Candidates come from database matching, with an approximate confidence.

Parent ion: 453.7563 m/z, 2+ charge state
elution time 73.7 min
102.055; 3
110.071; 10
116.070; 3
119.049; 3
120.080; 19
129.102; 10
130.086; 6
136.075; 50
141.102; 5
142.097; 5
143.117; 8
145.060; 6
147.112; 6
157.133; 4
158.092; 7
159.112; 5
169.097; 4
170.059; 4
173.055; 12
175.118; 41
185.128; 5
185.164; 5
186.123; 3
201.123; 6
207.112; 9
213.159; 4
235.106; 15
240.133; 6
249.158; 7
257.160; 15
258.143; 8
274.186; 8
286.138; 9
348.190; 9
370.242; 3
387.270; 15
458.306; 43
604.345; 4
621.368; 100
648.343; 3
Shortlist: {"DGIYAIVR": "very strong, 99%"}
Calculated monoisotopic mass: 905.4971 Da; Precursor error: +1.1 ppm; Explained intensity: 76%; Observed mass: 905.498 Da; Order not fixed by the main ion series: D1-G2
Fragment ions:
imm. Y	136.075
a2+	145.060
internal-AI-CO	157.133
y1-NH3+	158.092
b2+	173.055
y1+	175.118
internal-AI	185.128
internal-IV-CO	185.164
internal-YA-CO	207.112
internal-IV	213.159
internal-YA	235.106
y2-NH3+	257.160
a3+	258.143
y2+	274.186
b3+	286.138
internal-IYA	348.190
y3-NH3+	370.242
y3+	387.270
y4+	458.306
y5-NH3+	604.345
y5+	621.368

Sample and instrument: Proteins were subjected to digestion with trypsin. Instrument: Q Exactive; fragmentation: HCD.